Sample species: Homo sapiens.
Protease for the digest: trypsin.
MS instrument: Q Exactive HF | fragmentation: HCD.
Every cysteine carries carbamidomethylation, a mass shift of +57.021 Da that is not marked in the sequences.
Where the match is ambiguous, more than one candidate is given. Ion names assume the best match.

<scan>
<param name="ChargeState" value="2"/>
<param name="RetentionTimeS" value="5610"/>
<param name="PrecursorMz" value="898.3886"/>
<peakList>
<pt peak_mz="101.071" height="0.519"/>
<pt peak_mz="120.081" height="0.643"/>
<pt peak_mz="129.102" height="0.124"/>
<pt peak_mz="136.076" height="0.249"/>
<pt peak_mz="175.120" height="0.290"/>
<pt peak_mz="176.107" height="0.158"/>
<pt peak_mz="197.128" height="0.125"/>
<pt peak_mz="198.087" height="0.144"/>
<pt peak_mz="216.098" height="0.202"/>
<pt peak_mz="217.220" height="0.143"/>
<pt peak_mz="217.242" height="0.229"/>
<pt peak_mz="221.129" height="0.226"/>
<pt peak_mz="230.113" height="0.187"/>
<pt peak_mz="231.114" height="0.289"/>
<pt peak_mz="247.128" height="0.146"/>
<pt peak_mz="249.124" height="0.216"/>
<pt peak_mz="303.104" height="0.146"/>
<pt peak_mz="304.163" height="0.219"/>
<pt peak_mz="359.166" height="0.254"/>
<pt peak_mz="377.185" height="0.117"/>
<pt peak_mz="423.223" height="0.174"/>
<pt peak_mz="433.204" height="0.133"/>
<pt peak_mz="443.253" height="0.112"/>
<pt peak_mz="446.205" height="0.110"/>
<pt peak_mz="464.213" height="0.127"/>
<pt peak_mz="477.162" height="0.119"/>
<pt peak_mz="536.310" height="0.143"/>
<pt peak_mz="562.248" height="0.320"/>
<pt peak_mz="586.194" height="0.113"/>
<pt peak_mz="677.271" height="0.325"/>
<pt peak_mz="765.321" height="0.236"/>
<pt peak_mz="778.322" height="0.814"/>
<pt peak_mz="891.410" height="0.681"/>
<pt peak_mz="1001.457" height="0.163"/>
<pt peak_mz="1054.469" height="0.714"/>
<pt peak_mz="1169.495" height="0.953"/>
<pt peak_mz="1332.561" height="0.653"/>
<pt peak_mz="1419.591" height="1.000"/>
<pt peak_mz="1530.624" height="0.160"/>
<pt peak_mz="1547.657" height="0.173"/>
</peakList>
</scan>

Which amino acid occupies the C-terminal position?
R, arginine.

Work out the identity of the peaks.
ion	m/z
y1	175.120
y2	304.163
y3	433.204
y4	562.248
y5	677.271
y6	778.322
y7	891.410
y7++	446.205
y8	1054.469
y9	1169.495
y10	1332.561
y11	1419.591
y12	1547.657
b2	249.124
b3	377.185
b4	464.213
y12-NH3	1530.624
y12-H2O++	765.321
b2-H2O	231.114
b3-H2O	359.166
a2	221.129
int. QS-H2O	198.087
int. QS	216.098
int. TQ	230.113
Q immonium	101.071
F immonium	120.081
Y immonium	136.076

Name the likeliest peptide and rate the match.
FTQSYDYLTDEEER
Conf.: almost certain